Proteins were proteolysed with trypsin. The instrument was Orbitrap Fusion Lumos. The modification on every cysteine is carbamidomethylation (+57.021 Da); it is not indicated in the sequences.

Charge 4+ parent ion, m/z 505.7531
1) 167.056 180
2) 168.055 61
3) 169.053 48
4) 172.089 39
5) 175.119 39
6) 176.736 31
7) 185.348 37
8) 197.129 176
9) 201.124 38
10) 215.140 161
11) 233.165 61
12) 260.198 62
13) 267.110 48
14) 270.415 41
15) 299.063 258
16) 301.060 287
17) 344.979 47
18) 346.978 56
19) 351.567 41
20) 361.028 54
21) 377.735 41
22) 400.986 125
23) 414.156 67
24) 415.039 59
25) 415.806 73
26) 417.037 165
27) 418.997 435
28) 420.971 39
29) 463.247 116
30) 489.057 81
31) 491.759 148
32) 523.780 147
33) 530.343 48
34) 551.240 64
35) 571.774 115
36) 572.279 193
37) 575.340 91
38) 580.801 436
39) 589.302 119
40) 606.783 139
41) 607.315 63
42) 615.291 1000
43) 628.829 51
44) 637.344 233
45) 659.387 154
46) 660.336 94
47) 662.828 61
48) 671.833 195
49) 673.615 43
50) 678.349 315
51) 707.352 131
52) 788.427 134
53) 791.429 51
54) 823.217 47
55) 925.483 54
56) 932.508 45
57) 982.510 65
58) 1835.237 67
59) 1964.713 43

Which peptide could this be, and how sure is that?
KLDYSAISCGHEEINRK
P(correct): 0.99

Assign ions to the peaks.
201.124 is internal-IS, 267.110 is internal-HE, 463.247 is y7++, 491.759 is y8++, 530.343 is y4, 571.774 is y9++, 589.302 is b5-H2O, 606.783 is y10-NH3++, 607.315 is b5, 615.291 is y10++, 659.387 is y5, 660.336 is b6-H2O, 662.828 is y11-H2O++, 671.833 is y11++, 678.349 is b6, 707.352 is y12++, 788.427 is y6, 791.429 is b7, 925.483 is y7, 982.510 is y8

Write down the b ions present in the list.
b5, b6 and b7.

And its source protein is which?
Nuclear formin-like protein MISFIT (PBANKA_1038200, A0A509ANE6), residues 701 to 717.